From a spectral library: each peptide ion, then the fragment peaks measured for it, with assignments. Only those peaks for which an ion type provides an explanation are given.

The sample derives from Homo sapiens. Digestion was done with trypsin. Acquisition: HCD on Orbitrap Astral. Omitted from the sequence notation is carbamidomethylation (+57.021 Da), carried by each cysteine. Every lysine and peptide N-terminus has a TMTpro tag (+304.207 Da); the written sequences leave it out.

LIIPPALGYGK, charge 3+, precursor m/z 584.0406
136.076	16	Y immonium
305.215	17	cleaved tag
379.234	16	int(IPPA)
418.297	22	b1
436.252	39	int(PPALG)
451.319	27	y1
508.343	100	y2
531.381	93	b2
553.827	37	y8++
610.367	9	y9++
644.466	78	b3
728.429	28	y4
909.611	11	b6
1009.594	7	y7
Certainty: almost certain, 99%

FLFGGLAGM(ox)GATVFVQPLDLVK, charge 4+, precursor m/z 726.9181
120.080	23	F immonium
262.087	10	int(GM(ox)G)
276.100	8	int(AGM(ox))
305.214	7	cleaved tag
326.169	18	int(PLD)
333.122	9	int(AGM(ox)G)
439.258	24	int(PLDL)
451.320	100	y1
538.324	7	int(PLDLV)
550.389	51	y2
565.366	8	b2
663.474	24	y3
712.433	17	b3
778.496	46	y4
826.479	66	b5
939.559	17	b6
988.632	10	y6
1010.598	35	b7
1067.611	14	b8
1214.669	11	b9
Certainty: almost certain, 99%

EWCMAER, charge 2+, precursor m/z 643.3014
112.087	12	R-NH3 immonium
158.092	15	y1-NH3
159.091	7	W immonium
175.118	100	y1
304.161	7	y2
305.215	6	cleaved tag
358.172	14	y3-NH3
363.114	11	int(CMA)
375.198	11	y3
434.256	26	b1
492.156	9	int(CMAE)
506.240	4	y4
620.335	16	b2
666.274	8	y5
780.366	47	b3
835.325	4	y6-NH3
852.345	59	y6
911.407	9	b4
982.442	9	b5
Certainty: almost certain, 99%

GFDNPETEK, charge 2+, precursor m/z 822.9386
305.215	34	cleaved tag
362.236	63	b1
451.323	82	y1
509.300	17	b2
562.355	27	y2-H2O
624.327	55	b3
681.408	60	y3
710.377	19	a4
738.375	63	b4
907.504	100	y5
1004.517	20	y6-NH3
1021.556	31	y6
1176.564	13	b8-H2O
1194.556	32	b8
Certainty: almost certain, 99%

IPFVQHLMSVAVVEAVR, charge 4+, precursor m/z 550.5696
110.071	64	H immonium
112.086	8	R-NH3 immonium
120.080	12	F immonium
158.092	28	y1-NH3
175.119	40	y1
345.223	50	y3
399.220	12	int(AVVE)
418.295	10	b1
469.218	19	int(HLMS)
472.252	7	int(PFVQ)
474.268	36	y4
513.802	73	b6++
570.354	25	b7++
573.332	45	y5
670.374	100	b9-H2O++
672.400	31	y6
743.437	15	y7
764.440	42	b11++
889.549	43	b5
Certainty: almost certain, 99%

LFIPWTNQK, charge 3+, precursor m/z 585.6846
120.080	3	F immonium
390.301	3	a1
397.740	7	y4++
418.296	16	b1
451.318	67	y1
499.229	3	int(PWTN)
530.295	4	y6-H2O++
537.369	11	a2
562.354	4	y2-NH3
565.368	100	b2
579.376	21	y2
650.459	4	a3
676.391	4	y3-NH3
678.453	40	b3
693.418	25	y3
776.451	15	y4-H2O
777.438	3	y4-NH3
794.467	13	y4
961.581	5	b5
Certainty: almost certain, 99%